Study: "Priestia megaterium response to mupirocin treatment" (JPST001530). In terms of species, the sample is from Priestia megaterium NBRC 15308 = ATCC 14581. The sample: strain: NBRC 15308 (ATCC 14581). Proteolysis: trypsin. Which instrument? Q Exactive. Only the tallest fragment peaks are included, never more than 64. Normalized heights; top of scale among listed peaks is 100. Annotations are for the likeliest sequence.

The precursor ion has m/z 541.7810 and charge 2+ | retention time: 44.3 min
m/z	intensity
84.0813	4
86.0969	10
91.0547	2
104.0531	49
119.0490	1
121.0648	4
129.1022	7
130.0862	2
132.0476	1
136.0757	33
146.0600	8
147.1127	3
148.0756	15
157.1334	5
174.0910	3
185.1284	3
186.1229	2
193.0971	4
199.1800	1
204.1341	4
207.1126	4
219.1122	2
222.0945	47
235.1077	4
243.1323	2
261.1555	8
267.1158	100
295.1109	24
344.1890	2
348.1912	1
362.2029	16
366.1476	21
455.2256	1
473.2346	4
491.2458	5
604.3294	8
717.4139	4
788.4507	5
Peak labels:
147.1127,y1+
204.1341,y2+
261.1555,y3+
362.2029,y4+
491.2458,y5+
604.3294,y6+
717.4139,y7+
788.4507,y8+
295.1109,b2+
366.1476,b3+
129.1022,y1-H2O+
130.0862,y1-NH3+
186.1229,y2-H2O+
344.1890,y4-H2O+
473.2346,y5-H2O+
267.1158,a2+
157.1334,int. AI-CO
185.1284,int. AI
207.1126,int. YA-CO
235.1077,int. YA
243.1323,int. IE
348.1912,int. YAI
84.0813,imm K-NH3
86.0969,imm L/I
104.0531,imm M
136.0757,imm Y
Peptide call: MYAIIETGGK [0.99]
Modifications: none | Calculated mass: 1081.5478 Da | Error: -0.3 ppm | Matched intensity: 79% | Cleavages seen: 8 of 9 | Organism: Priestia megaterium | Observed mass: 1081.547 Da | Residues the ladder does not order: M1-Y2